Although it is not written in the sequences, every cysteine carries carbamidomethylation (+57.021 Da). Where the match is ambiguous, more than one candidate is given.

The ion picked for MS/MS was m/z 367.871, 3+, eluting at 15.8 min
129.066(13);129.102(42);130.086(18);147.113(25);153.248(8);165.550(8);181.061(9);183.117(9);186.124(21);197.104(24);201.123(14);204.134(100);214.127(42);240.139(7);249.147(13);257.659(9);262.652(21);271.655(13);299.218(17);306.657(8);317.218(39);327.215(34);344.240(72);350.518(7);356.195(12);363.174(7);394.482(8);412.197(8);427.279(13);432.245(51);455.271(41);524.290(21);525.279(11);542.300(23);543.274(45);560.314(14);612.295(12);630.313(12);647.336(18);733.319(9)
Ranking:
* GRLQSQDLGK (prob. 0.99)
Molecular formula: C45H80N16O16
Monoisotopic mass: 1100.5938 Da
Explained intensity: 72%
Bonds covered: 8 of 9
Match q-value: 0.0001
Species: Mus musculus
Stretches of unproven order: G1-R2
Peaks accounted for: 129.102 is y1-H2O; 130.086 is y1-NH3; 147.113 is y1; 186.124 is y2-H2O; 197.104 is b2-NH3; 204.134 is y2; 214.127 is b2; 262.652 is b5-H2O++; 271.655 is b5++; 299.218 is a3; 317.218 is y3; 327.215 is b3; 427.279 is a4; 432.245 is y4; 455.271 is b4; 524.290 is b5-H2O; 525.279 is b5-NH3; 542.300 is b5; 543.274 is y5-NH3; 630.313 is y6-NH3; 647.336 is y6

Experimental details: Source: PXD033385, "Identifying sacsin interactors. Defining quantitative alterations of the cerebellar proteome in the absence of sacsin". Species listed for the study: Homo sapiens and Mus musculus. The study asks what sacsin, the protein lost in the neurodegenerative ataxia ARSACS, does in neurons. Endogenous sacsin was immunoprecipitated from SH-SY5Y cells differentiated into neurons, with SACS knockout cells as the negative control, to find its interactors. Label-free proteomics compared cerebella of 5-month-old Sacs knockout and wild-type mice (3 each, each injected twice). Experimental condition: strain: C57BL/6; material: cerebellum; genotype: wild type; extract: whole tissue lysate (8 M urea); method: Orbitrap Exploris 480. Protease: trypsin. Precursor fragmentation: HCD.